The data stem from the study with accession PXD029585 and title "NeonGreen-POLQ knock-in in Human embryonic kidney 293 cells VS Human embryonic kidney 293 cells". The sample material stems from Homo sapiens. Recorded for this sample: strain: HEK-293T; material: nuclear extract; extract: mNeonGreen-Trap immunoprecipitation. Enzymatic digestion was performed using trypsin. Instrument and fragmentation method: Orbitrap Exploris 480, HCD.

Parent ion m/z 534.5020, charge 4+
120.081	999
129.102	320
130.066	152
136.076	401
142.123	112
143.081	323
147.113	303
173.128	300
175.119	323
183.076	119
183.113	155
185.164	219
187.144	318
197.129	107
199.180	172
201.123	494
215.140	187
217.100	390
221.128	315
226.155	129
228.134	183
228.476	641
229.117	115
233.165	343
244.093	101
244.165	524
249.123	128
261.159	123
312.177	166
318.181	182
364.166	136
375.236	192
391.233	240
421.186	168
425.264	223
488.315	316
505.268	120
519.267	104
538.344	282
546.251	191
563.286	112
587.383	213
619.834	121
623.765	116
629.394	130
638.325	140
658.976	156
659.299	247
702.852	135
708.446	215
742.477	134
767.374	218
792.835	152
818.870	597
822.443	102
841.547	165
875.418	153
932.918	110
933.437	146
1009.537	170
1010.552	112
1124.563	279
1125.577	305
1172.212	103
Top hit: AAQDLCEEALRHYEDFPK [0.99]
Molecular formula: C93H139N25O31S
Precursor error: -0.0 ppm
Intensity explained: 33%
Bonds covered: 10 of 17
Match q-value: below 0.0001
Protein match: Pre-mRNA-processing factor 6 (PRPF6, O94906)
Protein positions: 693-710
Protein's organism: Homo sapiens
Order taken from the database: A9-D15
What each peak is:
m/z 120.081: imm F
m/z 129.102: y1-H2O+
m/z 136.076: imm Y
m/z 143.081: b2+
m/z 147.113: y1+
m/z 226.155: y2-H2O+
m/z 244.165: y2+
m/z 391.233: y3+
m/z 546.251: y13+++
m/z 638.325: y10++
m/z 702.852: y11++
m/z 767.374: y12++
m/z 818.870: y13++
m/z 875.418: y14++
m/z 932.918: y15++